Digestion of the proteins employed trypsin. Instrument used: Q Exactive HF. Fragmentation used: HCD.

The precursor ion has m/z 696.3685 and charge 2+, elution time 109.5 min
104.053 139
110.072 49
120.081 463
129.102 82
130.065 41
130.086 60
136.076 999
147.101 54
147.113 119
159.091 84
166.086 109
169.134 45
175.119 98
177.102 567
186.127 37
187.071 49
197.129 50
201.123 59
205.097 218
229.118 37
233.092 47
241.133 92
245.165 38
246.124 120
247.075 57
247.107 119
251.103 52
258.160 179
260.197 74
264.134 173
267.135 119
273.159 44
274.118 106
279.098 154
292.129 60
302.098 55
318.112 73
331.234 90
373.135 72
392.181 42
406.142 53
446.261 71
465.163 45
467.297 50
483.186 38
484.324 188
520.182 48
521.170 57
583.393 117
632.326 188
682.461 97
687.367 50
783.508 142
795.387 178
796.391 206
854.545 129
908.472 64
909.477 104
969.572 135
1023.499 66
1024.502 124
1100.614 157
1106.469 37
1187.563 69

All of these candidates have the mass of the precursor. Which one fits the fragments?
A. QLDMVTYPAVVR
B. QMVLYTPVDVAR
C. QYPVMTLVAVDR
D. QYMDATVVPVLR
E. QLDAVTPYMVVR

Candidate D: QYMDATVVPVLR.

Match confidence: probable
Fragment assignments: 175.119 (y1) | 484.324 (y4) | 583.393 (y5) | 682.461 (y6) | 783.508 (y7) | 854.545 (y8) | 969.572 (y9) | 1100.614 (y10) | 292.129 (b2) | 467.297 (y4-NH3) | 274.118 (b2-H2O) | 406.142 (b3-NH3) | 520.182 (b4-H2O) | 521.170 (b4-NH3) | 264.134 (a2) | 687.367 (precursor-H2O(2+)) | 318.112 (internal-MDA) | 104.053 (immonium M) | 136.076 (immonium Y)
Further peaks fit a co-eluting peptide: GFYDLYGEDALK, charge 2, m/z 695.83; its peaks: 147.113 (y1) | 205.097 (b2) | 260.197 (y2) | 331.234 (y3) | 446.261 (y4) | 483.186 (b4) | 632.326 (y6) | 795.387 (y7) | 908.472 (y8) | 1023.499 (y9)